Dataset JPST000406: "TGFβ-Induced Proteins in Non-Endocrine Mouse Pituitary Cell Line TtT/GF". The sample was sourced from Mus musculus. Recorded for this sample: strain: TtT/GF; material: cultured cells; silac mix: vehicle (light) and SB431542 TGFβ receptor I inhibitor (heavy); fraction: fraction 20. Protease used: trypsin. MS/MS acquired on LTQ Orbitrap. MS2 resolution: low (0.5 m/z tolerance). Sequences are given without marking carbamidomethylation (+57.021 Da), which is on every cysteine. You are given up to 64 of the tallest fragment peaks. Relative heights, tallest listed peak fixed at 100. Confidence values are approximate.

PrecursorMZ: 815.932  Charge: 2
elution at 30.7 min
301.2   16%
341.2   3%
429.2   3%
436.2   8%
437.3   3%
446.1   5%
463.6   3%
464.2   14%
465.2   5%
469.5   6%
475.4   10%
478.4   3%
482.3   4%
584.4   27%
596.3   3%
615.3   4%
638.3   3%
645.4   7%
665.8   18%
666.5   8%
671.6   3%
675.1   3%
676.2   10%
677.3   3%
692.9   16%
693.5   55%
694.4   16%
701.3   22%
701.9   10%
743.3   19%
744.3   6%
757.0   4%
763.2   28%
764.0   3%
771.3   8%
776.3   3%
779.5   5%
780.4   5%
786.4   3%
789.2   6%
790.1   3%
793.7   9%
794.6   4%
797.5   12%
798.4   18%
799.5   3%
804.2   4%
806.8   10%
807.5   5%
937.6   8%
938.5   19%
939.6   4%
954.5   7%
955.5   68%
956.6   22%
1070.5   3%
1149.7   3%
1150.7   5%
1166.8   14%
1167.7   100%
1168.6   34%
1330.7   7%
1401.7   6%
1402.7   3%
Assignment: TQAYPDQK(+6.02)PGTSGLR(+6.02)
Assignment confidence: 0.99
Formula: C57[13C]12H111N21O24
Calculated mass: 1629.8513 Da
Cleavages seen: 8 of 14
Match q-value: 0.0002
Protein: Phosphoglucomutase-1 (Pgm1, Q9D0F9)
Fragment matches:
- 301.2: b3
- 436.2: a4
- 446.1: b4-H2O
- 464.2: b4
- 465.2: b4 13C
- 478.4: y9(2+)
- 584.4: y11(2+)
- 596.3: y6
- 665.8: y12(2+)
- 676.2: b6
- 677.3: b6 13C
- 693.5: y7
- 694.4: y7 13C
- 701.3: y13(2+)
- 776.3: a7
- 786.4: b7-H2O
- 804.2: b7
- 806.8: parent-H2O(2+)
- 937.6: y9-H2O
- 938.5: b8
- 939.6: b8 13C
- 955.5: y9
- 956.6: y9 13C
- 1070.5: y10
- 1149.7: y11-H2O
- 1150.7: y11-NH3
- 1167.7: y11
- 1168.6: y11 13C
- 1330.7: y12
- 1401.7: y13
- 1402.7: y13 13C